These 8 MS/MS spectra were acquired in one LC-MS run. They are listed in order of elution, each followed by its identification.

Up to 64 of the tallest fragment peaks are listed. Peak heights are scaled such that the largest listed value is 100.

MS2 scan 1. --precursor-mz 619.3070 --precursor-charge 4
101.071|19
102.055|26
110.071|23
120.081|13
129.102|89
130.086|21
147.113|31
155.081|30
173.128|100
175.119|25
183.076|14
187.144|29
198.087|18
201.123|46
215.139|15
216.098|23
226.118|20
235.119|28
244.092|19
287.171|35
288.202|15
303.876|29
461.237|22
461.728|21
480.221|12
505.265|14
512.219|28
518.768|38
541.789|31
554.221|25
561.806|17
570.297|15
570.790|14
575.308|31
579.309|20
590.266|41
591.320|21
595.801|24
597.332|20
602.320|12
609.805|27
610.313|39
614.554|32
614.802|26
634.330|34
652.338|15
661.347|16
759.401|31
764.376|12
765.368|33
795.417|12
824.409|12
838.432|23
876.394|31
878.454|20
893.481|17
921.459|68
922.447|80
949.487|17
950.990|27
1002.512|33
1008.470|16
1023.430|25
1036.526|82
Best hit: QAENEPQSAPKENKPYALNSEK picked at isotope +2 (probable, 90%)
Explained peaks: 101.071 a(1); 102.055 imm(E); 129.102 y(1)-H2O; 130.086 y(1)-NH3; 147.113 y(1); 183.076 b(2)-NH3; 461.237 y(8)++; 554.221 b(5)-H2O; 597.332 int(PKENK); 614.554 precursor-NH3++++; 614.802 precursor-NH3++++ 13C; 634.330 y(17)+++; 661.347 y(6); 759.401 y(13)++; 824.409 y(7); 838.432 y(15)++; 921.459 y(8); 950.990 y(17)++

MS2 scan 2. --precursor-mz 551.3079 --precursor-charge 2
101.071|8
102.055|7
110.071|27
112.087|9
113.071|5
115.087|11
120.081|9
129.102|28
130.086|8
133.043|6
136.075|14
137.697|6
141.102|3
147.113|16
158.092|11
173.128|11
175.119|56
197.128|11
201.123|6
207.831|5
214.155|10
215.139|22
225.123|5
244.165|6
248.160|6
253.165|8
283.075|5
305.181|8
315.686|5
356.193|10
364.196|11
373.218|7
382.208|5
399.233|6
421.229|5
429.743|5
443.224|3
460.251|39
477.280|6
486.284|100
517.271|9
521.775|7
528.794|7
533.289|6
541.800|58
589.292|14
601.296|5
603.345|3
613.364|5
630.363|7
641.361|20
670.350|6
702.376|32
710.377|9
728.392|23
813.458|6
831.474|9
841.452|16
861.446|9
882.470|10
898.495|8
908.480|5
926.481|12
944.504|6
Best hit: ELRLESPTR picked at isotope +1 (secure, 99%)
Explained peaks: 102.055 a(1); 112.087 imm(R-NH3); 158.092 y(1)-NH3; 175.119 y(1); 215.139 a(2); 225.123 b(2)-H2O; 356.193 y(3)-NH3; 373.218 y(3); 382.208 b(3)-NH3; 399.233 b(3); 421.229 y(7)-NH3++; 429.743 y(7)++; 443.224 y(4)-NH3; 460.251 y(4); 477.280 y(8)-H2O++; 486.284 y(8)++; 541.800 precursor-H2O++; 589.292 y(5); 613.364 a(5); 641.361 b(5); 702.376 y(6); 710.377 b(6)-H2O; 728.392 b(6); 841.452 y(7)-NH3; 908.480 b(8)-H2O

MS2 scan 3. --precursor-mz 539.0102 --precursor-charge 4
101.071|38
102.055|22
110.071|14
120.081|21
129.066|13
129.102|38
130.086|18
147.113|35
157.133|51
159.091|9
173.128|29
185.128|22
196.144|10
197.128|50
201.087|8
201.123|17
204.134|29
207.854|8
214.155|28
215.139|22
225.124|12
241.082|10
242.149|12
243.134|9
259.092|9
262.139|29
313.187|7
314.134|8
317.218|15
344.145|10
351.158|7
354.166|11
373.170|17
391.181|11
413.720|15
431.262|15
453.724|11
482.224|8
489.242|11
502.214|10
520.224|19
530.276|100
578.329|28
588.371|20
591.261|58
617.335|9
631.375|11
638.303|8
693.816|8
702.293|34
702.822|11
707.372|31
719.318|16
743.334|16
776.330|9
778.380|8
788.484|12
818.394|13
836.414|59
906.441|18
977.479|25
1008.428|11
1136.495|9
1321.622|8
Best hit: ALQEAHQQALDDLQAEEDK picked at isotope +1 (secure, 99%)
Explained peaks: 101.071 imm(Q); 102.055 imm(E); 110.071 imm(H); 129.102 y(1)-H2O; 130.086 y(1)-NH3; 147.113 y(1); 157.133 a(2); 185.128 b(2); 262.139 y(2); 313.187 b(3); 344.145 int(LDD); 351.158 y(6)-H2O++; 373.170 y(3)-H2O; 391.181 y(3); 453.724 b(8)++; 489.242 b(9)++; 502.214 y(4)-H2O; 520.224 y(4); 591.261 y(5); 702.293 y(6)-NH3; 719.318 y(6); 743.334 y(13)-NH3++; 778.380 b(7); 906.441 b(8); 977.479 b(9)

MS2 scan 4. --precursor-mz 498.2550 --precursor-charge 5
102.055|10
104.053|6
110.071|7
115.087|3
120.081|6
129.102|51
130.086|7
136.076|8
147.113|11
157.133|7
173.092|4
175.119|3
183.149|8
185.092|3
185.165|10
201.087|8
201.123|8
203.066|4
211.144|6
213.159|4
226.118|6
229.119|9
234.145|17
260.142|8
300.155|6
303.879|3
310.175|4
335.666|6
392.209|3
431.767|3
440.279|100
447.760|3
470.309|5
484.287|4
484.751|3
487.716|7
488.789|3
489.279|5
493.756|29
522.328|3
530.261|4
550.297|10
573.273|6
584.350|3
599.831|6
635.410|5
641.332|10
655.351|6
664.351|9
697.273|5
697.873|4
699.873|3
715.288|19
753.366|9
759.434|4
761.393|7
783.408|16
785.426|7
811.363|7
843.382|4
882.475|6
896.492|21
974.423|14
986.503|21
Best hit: MKPGATGESDLAEVLPQHKFDSK picked at isotope +2 (probable, 90%)
Explained peaks: 102.055 imm(E); 104.053 imm(M); 110.071 imm(H); 120.081 imm(F); 129.102 y(1)-H2O; 130.086 y(1)-NH3; 147.113 y(1); 226.118 int(PGA); 234.145 y(2); 260.142 b(2); 300.155 int(DLA); 484.751 y(8)-H2O++; 487.716 b(10)++; 493.756 y(8)++; 550.297 y(9)++; 599.831 y(10)++; 655.351 y(11)-H2O++; 664.351 y(11)++; 699.873 y(12)++; 753.366 int(PQHKFD); 761.393 y(6); 974.423 b(10); 986.503 y(8)

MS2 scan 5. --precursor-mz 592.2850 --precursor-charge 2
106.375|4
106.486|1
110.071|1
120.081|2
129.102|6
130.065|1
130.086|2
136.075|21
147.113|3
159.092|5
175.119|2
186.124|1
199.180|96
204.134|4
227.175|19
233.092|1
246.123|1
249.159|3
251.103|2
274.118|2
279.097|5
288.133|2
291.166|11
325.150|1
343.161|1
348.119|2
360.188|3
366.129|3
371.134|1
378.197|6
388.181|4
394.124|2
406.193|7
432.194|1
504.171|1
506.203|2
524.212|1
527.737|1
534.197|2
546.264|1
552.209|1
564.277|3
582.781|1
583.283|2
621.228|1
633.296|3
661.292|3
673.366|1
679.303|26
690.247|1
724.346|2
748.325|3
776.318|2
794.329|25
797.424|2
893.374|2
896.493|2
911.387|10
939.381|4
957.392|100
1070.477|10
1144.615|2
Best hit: LIYDS(fo)WSSGK (probable, 90%)
Explained peaks: 129.102 y(1)-H2O; 130.086 y(1)-NH3; 136.075 imm(Y); 147.113 y(1); 159.092 imm(W); 186.124 y(2)-H2O; 199.180 a(2); 204.134 y(2); 227.175 b(2); 246.123 int(WS-CO); 251.103 int(YD-CO); 274.118 int(WS); 279.097 int(YD); 291.166 y(3); 360.188 y(4)-H2O; 378.197 y(4); 394.124 int(YDS(fo)); 504.171 int(DS(fo)WS); 546.264 y(5)-H2O; 564.277 y(5); 583.283 precursor-H2O++; 661.292 y(6)-H2O; 679.303 y(6); 776.318 y(7)-H2O; 794.329 y(7); 939.381 y(8)-H2O; 957.392 y(8); 1070.477 y(9)

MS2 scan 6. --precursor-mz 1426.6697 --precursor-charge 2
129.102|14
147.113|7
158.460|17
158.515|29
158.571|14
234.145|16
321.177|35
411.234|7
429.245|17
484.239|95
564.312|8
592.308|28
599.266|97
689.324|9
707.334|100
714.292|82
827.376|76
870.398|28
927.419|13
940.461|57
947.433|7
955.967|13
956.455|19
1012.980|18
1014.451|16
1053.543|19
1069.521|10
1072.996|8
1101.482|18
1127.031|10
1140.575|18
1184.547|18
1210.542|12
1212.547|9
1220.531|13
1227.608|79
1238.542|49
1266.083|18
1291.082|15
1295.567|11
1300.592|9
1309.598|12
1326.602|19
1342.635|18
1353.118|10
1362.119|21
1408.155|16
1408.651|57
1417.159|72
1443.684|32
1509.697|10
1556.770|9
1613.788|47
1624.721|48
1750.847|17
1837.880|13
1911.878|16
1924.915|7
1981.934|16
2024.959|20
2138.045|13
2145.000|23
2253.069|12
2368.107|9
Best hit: KAASAYDYGSSHGLTDSSLLLDDYSSK picked at isotope +1 (secure, 99%)
Explained peaks: 129.102 y(1)-H2O; 147.113 y(1); 234.145 y(2); 321.177 y(3); 411.234 b(5)-H2O; 429.245 b(5); 484.239 y(4); 564.312 a(6); 592.308 b(6); 599.266 y(5); 689.324 b(7)-H2O; 707.334 b(7); 714.292 y(6); 827.376 y(7); 870.398 b(8); 927.419 b(9); 940.461 y(8); 947.433 b(19)-H2O++; 1012.980 b(20)++; 1014.451 b(10); 1053.543 y(9); 1069.521 b(21)++; 1072.996 y(20)++; 1101.482 b(11); 1127.031 b(22)++; 1140.575 y(10); 1184.547 b(23)++; 1210.542 a(12); 1220.531 b(12)-H2O; 1227.608 y(11); 1238.542 b(12); 1266.083 b(24)++; 1291.082 y(24)++; 1295.567 b(13); 1300.592 b(25)-H2O++; 1309.598 b(25)++; 1326.602 y(25)++; 1342.635 y(12); 1353.118 b(26)++; 1362.119 y(26)++; 1408.651 b(14); 1417.159 precursor-H2O++; 1443.684 y(13); 1509.697 b(15); 1556.770 y(14); 1613.788 y(15); 1624.721 b(16); 1750.847 y(16); 1837.880 y(17); 1911.878 b(19); 1924.915 y(18); 1981.934 y(19); 2024.959 b(20); 2138.045 b(21); 2145.000 y(20); 2253.069 b(22); 2368.107 b(23)

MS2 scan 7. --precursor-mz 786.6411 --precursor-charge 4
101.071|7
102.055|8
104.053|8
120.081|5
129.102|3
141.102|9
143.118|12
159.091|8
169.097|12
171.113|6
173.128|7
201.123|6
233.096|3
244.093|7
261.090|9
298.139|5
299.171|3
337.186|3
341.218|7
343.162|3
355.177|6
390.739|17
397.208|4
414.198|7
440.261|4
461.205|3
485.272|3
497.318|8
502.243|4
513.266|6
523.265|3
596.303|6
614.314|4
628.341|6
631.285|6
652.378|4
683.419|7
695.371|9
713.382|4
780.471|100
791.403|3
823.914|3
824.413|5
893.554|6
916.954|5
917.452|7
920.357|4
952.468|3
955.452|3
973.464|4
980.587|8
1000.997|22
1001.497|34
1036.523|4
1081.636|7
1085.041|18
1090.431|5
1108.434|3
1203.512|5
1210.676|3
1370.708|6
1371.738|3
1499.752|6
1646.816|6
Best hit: GLQDVTVMEPAPAWFEC(cam)ETSIPSVRPPK picked at isotope +2 (secure, 99%)
Explained peaks: 101.071 imm(Q); 102.055 imm(E); 104.053 imm(M); 120.081 imm(F); 129.102 y(1)-H2O; 141.102 int(PA-CO); 143.118 a(2); 159.091 imm(W); 169.097 int(PA); 171.113 b(2); 173.128 int(VT-CO); 201.123 int(VT); 233.096 int(ME-CO); 244.093 int(QD); 261.090 int(ME); 298.139 int(EPA); 299.171 b(3); 337.186 int(PAPA); 341.218 y(3); 343.162 int(QDV); 355.177 int(PAW); 390.739 y(7)++; 414.198 b(4); 440.261 int(PSVR); 461.205 int(TVME); 485.272 a(5); 497.318 y(4); 502.243 int(PAWF); 513.266 b(5); 523.265 int(PAPAW); 596.303 b(6)-H2O; 614.314 b(6); 631.285 int(PAWFE); 683.419 y(6); 695.371 b(7)-H2O; 713.382 b(7); 780.471 y(7); 823.914 y(14)++; 824.413 y(14)++ 13C; 893.554 y(8); 916.954 y(15)++; 917.452 y(15)++ 13C; 952.468 y(16)++; 955.452 b(9)-H2O; 973.464 b(9); 980.587 y(9); 1000.997 y(17)++; 1001.497 y(17)++ 13C; 1036.523 y(18)++; 1081.636 y(10); 1085.041 y(19)++; 1210.676 y(11); 1370.708 y(12); 1499.752 y(13); 1646.816 y(14)

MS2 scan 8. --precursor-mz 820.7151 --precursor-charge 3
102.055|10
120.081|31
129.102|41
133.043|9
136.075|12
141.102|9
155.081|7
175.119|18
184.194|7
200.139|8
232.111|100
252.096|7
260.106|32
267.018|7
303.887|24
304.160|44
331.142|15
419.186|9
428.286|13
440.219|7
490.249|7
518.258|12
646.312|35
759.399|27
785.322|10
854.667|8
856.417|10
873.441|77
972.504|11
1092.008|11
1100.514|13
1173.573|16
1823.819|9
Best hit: C(cam)VAFNEHGEIESNVNLQVDER picked at isotope +1 (secure, 99%)
Explained peaks: 102.055 imm(E); 120.081 imm(F); 133.043 a(1); 175.119 y(1); 232.111 a(2); 260.106 b(2); 304.160 y(2); 331.142 b(3); 419.186 y(3); 518.258 y(4); 646.312 y(5); 759.399 y(6); 856.417 y(7)-NH3; 873.441 y(7); 972.504 y(8); 1092.008 y(19)-NH3++; 1100.514 y(19)++; 1173.573 y(10)

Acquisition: Sample origin: Homo sapiens. Recorded for this sample: material: right atrium biopsy; clinical group: mitral valve regurgitation; fraction: 1. Proteolytic enzyme: trypsin. The fragmentation method was HCD, and the measurements were made on Q Exactive.